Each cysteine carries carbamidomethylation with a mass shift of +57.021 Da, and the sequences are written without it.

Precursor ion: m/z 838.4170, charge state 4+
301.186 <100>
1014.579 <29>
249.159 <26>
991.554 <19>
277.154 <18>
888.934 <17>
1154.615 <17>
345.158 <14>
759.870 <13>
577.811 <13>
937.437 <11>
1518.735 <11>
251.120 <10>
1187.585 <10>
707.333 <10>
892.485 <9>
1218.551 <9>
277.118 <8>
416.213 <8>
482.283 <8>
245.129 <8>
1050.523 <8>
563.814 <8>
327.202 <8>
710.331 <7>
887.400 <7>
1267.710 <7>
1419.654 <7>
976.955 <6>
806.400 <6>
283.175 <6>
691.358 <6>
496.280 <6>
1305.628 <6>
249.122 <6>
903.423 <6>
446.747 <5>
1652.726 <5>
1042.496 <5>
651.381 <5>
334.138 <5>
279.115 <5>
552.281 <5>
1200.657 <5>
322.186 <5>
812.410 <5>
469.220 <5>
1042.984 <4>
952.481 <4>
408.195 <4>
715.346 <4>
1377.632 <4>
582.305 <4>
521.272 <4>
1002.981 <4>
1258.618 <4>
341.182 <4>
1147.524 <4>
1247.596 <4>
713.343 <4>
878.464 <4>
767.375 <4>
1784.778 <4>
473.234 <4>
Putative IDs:
#1 LPTKPNPSGVYIMFEGTPYAHLMVYQDPGK: 0.99
Mods: none; Formula: C155H232N36O43S2; Monoisotopic mass: 3349.6515 Da; Matched intensity: 69%; Backbone bonds with an ion: 16 of 29; Protein's organism: Nitrospira moscoviensis
Peak annotations: int. IM (245.129), int. FE-CO (249.122), int. YI-CO (249.159), int. MF-CO (251.120), int. FE (277.118), int. YI (277.154), int. MF (279.115), y(3)-H2O (283.175), y(3) (301.186), int. AHL (322.186), int. PTK (327.202), int. FEG (334.138), int. PSGV (341.182), int. YIM (408.195), y(4) (416.213), b(9)(2+) (446.747), y(8)(2+) (469.220), b(10)(2+) (496.280), b(11)(2+) (577.811), int. PYAHL (582.305), b(6) (651.381), b(13)-NH3(2+) (691.358), y(6) (707.333), int. PYAHLM (713.343), y(13)(2+) (759.870), y(7) (806.400), b(9) (892.485), y(16)(2+) (903.423), y(8) (937.437), y(17)(2+) (976.955), b(10) (991.554), y(9) (1050.523), b(11) (1154.615), y(10) (1187.585), y(11) (1258.618), b(12) (1267.710), y(13) (1518.735)

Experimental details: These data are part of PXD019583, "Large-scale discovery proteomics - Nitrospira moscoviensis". The sample analysed here came from Nitrospira moscoviensis. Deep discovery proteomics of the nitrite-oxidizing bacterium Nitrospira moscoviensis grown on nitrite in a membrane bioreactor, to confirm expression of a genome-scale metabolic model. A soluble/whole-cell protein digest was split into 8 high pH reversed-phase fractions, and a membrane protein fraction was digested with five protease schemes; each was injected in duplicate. Sample details: run type: fraction series; strain: M-1; genome: NZ_CP011801.1; material: cells; medium: NOB mineral salts medium with nitrite; setting: membrane bioreactor, steady state; extract: soluble protein fraction, high pH reversed-phase fractionated; fraction: high pH fraction 8. The digest was prepared with trypsin. Acquisition instrument: Q Exactive.